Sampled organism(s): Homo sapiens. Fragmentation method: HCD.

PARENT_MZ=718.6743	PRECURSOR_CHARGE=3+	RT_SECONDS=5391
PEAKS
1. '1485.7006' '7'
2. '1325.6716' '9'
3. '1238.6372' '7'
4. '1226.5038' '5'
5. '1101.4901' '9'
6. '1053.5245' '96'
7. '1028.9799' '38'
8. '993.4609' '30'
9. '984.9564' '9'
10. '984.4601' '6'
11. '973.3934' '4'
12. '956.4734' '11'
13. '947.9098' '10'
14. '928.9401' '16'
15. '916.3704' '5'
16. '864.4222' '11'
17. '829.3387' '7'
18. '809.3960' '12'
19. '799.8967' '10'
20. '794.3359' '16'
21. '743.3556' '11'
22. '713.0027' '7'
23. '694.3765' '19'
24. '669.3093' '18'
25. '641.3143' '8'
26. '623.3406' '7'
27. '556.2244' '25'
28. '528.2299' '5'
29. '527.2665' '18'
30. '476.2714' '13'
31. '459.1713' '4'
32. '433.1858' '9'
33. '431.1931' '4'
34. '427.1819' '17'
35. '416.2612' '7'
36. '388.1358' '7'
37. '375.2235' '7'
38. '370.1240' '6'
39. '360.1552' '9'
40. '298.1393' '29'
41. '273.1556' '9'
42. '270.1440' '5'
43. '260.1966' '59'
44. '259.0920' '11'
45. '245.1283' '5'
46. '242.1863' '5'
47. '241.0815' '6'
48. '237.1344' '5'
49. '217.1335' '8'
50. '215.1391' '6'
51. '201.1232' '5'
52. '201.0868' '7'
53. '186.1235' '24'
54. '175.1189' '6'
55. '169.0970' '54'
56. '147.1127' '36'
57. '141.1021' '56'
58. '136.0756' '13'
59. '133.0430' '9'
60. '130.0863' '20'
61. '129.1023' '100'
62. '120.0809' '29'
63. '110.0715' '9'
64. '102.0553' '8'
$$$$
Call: PAEEELC[+57.0215]SGKPFDAFTDLK 0.99
Formula: C95H144N22O33S
Calculated monoisotopic mass: 2152.9987 Da
Precursor error: +1.1 ppm
Bond coverage: 18 of 18
Measured neutral mass: 2153.001 Da
Order not fixed by the main ion series: none
Ions assigned:
imm E: 102.0553
imm F: 120.0809
y1-H2O: 129.1023
y1-NH3: 130.0863
imm C(cam): 133.0430
a2: 141.1021
y1: 147.1127
b2: 169.0970
internal-GK: 186.1235
internal-AE: 201.0868
internal-PF-CO: 217.1335
internal-EE-H2O: 241.0815
y2-H2O: 242.1863
internal-PF: 245.1283
internal-EE: 259.0920
y2: 260.1966
a3: 270.1440
internal-SGK: 273.1556
b3: 298.1393
internal-PFD: 360.1552
internal-EEE-H2O: 370.1240
y3: 375.2235
internal-EEE: 388.1358
b4: 427.1819
internal-PFDA: 431.1931
internal-C[+57.0215]SGK: 433.1858
internal-AEEE: 459.1713
y4: 476.2714
y9++: 527.2665
a5: 528.2299
b5: 556.2244
y5: 623.3406
a6: 641.3143
b6: 669.3093
y6: 694.3765
p-NH3+++: 713.0027
y13++: 743.3556
y14++: 799.8967
y7: 809.3960
b7: 829.3387
y15++: 864.4222
b8: 916.3704
y16++: 928.9401
b17++: 947.9098
y8: 956.4734
b9: 973.3934
y17-H2O++: 984.4601
y17-NH3++: 984.9564
y17++: 993.4609
y18++: 1028.9799
y9: 1053.5245
b10: 1101.4901
y11: 1238.6372
y12: 1325.6716
y13: 1485.7006